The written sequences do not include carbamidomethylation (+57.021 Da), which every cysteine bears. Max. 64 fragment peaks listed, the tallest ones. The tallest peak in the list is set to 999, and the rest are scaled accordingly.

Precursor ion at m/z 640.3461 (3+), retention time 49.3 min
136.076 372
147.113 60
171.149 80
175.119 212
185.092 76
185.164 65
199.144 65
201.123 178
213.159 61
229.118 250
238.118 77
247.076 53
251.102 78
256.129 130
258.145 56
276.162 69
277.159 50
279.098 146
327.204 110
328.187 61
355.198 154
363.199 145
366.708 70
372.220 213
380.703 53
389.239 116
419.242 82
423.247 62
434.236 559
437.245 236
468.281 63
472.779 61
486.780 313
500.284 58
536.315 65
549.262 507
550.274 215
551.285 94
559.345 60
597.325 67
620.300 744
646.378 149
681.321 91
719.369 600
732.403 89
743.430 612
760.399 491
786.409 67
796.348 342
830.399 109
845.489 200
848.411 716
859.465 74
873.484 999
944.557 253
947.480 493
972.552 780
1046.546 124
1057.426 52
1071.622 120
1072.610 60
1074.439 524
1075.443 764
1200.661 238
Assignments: 136.076 imm. Y; 171.149 int VV-CO; 175.119 y1; 185.164 int LV-CO; 199.144 int VV; 201.123 int VE-CO; 213.159 int LV; 229.118 int VE; 328.187 int VVE; 363.199 y3; 380.703 b6²⁺; 434.236 y4; 437.245 b7²⁺; 486.780 b8²⁺; 500.284 b4; 536.315 b9²⁺; 549.262 y5; 620.300 y6; 719.369 y7; 732.403 a6; 760.399 b6; 830.399 y8-H2O; 845.489 a7; 848.411 y8; 873.484 b7; 944.557 a8; 947.480 y9; 972.552 b8; 1046.546 y10; 1071.622 b9; 1200.661 b10
Top candidate: LRETPYLVVEVADASTR 99%
Molecular formula: C84H139N23O28 | Calculated monoisotopic mass: 1918.0160 Da | Mass error: +0.2 ppm | Share of listed intensity explained: 65% | Source protein: Putative restriction endonuclease domain-containing protein (FRAAL6702, Q0RB63) | Protein positions: 85-101 | Observed mass: 1918.016 Da | Order taken from the database: L1-T4, P5-Y6, S15-T16

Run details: The material is from Frankia alni ACN14a. The sample: strain: ACN14a. Digestion: trypsin. Data acquired on Q Exactive.